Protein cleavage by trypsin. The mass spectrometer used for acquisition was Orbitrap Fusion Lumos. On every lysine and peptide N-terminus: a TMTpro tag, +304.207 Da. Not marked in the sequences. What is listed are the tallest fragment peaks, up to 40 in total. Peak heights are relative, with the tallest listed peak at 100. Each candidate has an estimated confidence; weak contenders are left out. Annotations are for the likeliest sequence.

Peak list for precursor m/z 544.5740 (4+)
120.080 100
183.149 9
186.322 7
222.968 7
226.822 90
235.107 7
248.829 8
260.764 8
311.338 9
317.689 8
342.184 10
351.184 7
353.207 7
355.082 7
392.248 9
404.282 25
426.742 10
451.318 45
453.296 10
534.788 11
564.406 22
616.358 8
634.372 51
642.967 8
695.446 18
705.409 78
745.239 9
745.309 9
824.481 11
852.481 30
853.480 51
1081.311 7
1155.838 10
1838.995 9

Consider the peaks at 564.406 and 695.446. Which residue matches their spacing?
Observed 131.040, residue mass 131.040, matched to methionine (M).

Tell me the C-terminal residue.
Lysine (K).

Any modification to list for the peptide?
No, none to report.

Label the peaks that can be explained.
451.318: y(1)+ +K
564.406: y(2)+ +L
695.446: y(3)+ +M
453.296: y(5)++ +PL
404.282: b(1)+ +V
634.372: b(3)+ +TE
705.409: b(4)+ +A
852.481: b(5)+ +F
616.358: b(3)-H2O+
824.481: a(5)+
235.107: internal-FS
342.184: internal-PLM
120.080: imm(F)

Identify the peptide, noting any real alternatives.
VTEAFFSALPLMLK (almost certain)

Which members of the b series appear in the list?
b1, b3, b4 and b5.